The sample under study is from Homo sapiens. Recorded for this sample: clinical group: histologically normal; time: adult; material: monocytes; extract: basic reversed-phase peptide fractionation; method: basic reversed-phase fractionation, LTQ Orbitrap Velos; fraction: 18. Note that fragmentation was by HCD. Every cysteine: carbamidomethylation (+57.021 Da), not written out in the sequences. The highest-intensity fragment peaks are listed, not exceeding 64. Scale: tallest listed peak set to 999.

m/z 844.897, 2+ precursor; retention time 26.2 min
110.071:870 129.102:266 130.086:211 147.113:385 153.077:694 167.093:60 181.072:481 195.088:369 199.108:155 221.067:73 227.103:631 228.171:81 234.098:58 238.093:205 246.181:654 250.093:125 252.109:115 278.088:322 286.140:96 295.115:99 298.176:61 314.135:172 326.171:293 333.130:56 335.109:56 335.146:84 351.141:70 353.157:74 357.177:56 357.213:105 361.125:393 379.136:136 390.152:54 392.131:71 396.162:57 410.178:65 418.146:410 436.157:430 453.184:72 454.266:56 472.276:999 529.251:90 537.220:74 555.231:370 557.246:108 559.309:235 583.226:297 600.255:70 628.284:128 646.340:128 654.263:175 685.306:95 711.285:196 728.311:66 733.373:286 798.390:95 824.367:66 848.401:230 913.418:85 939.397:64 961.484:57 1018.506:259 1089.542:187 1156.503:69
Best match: [Carbamyl]-HGGTGFAGIDSSSPEVK, probability 99%
Mods: carbamylation on the N-terminus
Theoretical neutral mass: 1687.7802 Da
Matched intensity: 62%
Organism: Homo sapiens
Measured neutral mass: 1687.779 Da
Marked peaks:
ion	m/z
immonium H	110.071
y_1-H2O	129.102
y_1-NH3	130.086
y_1	147.113
a_1	153.077
b_1	181.072
int PE-CO	199.108
int PE	227.103
y_2-H2O	228.171
b_2	238.093
y_2	246.181
int GID	286.140
b_3	295.115
int SPE	314.135
int PEV	326.171
int AGID	357.177
y_3-H2O	357.213
b_4	396.162
b_5	453.184
y_4-H2O	454.266
y_4	472.276
y_5	559.309
b_6	600.255
y_6	646.340
b_8	728.311
y_7	733.373
y_8	848.401
y_9	961.484
y_10	1018.506
y_11	1089.542